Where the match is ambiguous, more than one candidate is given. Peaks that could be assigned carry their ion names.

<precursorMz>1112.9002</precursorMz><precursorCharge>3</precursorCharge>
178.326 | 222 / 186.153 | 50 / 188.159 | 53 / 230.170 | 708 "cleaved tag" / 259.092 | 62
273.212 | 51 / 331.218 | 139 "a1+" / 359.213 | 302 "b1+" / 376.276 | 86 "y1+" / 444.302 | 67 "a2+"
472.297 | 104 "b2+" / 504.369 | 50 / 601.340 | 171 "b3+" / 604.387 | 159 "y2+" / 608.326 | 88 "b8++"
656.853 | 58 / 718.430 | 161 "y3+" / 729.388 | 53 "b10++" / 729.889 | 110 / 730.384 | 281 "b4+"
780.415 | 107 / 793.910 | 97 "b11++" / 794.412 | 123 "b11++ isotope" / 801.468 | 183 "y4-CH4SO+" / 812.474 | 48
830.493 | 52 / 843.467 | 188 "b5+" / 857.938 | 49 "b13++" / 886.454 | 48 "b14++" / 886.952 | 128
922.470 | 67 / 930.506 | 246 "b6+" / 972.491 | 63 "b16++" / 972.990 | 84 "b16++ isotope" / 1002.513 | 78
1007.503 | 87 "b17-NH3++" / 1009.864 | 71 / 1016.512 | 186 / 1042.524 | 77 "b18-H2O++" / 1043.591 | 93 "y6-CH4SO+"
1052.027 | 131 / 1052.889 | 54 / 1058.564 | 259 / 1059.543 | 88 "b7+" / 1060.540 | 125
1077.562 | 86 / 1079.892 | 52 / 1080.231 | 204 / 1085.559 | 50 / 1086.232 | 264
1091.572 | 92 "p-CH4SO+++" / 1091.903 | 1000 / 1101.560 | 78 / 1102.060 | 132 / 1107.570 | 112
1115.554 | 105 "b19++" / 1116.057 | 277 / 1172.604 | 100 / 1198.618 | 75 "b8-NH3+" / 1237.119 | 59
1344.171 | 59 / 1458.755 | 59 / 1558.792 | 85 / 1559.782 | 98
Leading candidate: [TMT6plex]-ELEEISERLEEAGGATSAQIEM[Oxidation]NK[Succinyl]K[TMT6plex], fairly high, 90%
Modifications: a TMT 6/10/11-plex tag on the N-terminus, oxidation on M22, succinylation on K24 and a TMT 6/10/11-plex tag on K25
Calculated mass: 3335.6808 Da
Mass error: -0.6 ppm
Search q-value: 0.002
Measured neutral mass: 3335.679 Da

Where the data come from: Organism(s): Mus musculus. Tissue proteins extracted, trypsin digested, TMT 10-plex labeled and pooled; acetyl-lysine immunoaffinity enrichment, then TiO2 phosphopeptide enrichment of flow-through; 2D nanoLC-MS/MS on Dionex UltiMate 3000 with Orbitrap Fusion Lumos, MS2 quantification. Experimental condition: strain: C57BL/6J; material: quadriceps muscle; extract: TiO2 phosphopeptide enrichment (acetyl-lysine flow-through); sex: male; mixed groups: young, aged, aged + Corylin, pooled reference. The protease used was trypsin. Instrument | Orbitrap Fusion Lumos.